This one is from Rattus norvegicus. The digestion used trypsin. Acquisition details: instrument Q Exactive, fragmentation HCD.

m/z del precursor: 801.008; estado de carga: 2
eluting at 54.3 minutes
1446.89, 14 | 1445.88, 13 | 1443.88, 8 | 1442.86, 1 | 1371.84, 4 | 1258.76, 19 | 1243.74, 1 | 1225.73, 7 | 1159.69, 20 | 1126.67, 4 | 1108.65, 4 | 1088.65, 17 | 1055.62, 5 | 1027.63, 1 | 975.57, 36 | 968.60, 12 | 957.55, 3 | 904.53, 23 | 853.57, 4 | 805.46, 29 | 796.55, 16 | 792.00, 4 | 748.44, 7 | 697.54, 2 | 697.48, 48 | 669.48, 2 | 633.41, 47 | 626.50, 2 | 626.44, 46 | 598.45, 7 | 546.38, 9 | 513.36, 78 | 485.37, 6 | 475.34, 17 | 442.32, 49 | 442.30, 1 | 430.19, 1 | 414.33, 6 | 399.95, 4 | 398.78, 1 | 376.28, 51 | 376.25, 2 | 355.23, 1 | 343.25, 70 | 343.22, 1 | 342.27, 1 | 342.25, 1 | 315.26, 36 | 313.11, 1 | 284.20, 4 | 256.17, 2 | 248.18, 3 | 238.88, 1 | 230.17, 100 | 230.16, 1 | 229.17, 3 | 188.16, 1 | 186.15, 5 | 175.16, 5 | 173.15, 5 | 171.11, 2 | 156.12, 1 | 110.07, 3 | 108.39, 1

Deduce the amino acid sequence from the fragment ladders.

Precursor m/z = 801.008, charge = 2+, neutral mass = 1600.001 Da.

Series: y; read from: C-terminus; start: water plus a proton (19.018):
y1 376.28: +357.26 = K(+229.16)
y2 475.34: +99.06 = V
y3 546.38: +71.04 = A
y4 633.41: +87.03 = S
y5 748.44: +115.03 = D
y6 805.46: +57.02 = G
y7 904.53: +99.07 = V
y8 975.57: +71.04 = A
y9 1088.65: +113.08 = L/I
y10 1159.69: +71.04 = A
y11 1258.76: +99.07 = V
Last y ion to whole peptide (MH+): 342.25 = L/I with the terminal +229.16

b series, N-terminal residue first, counted from a proton (1.007):
b1 343.25: +342.24 = L/I with the terminal +229.16
b2 442.32: +99.07 = V
b3 513.36: +71.04 = A
b4 626.44: +113.08 = L/I
b5 697.48: +71.04 = A
b6 796.55: +99.07 = V
b7 853.57: +57.02 = G
b8 968.60: +115.03 = D
b9 1055.62: +87.02 = S
b10 1126.67: +71.05 = A
b11 1225.73: +99.06 = V
Final b -> MH+ less water: 357.27 = K(+229.16)

Peptide: [TMT6plex]-IVAIAVGDSAVK[TMT6plex] | calculated mass: 1599.997 Da. Telling L from I takes more than these masses.

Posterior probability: 99%
Peaks accounted for:
230.17: intact tag
513.36: b3
343.25: b1
376.28: y1
442.32: b2
697.48: b5
633.41: y4
626.44: b4
975.57: y8
315.26: a1
805.46: y6
904.53: y7
1159.69: y10
1258.76: y11
475.34: y2
1088.65: y9
796.55: b6
968.60: b8
546.38: y3
748.44: y5
1225.73: b11
598.45: a4
414.33: a2
485.37: a3
1055.62: b9
792.00: prec-H2O++
1126.67: b10
853.57: b7
1108.65: b10-H2O
284.20: int(VAI)
957.55: y8-H2O
256.17: int(AIA)
669.48: a5
171.11: int(VA)
355.23: int(VAIA)
1027.63: a9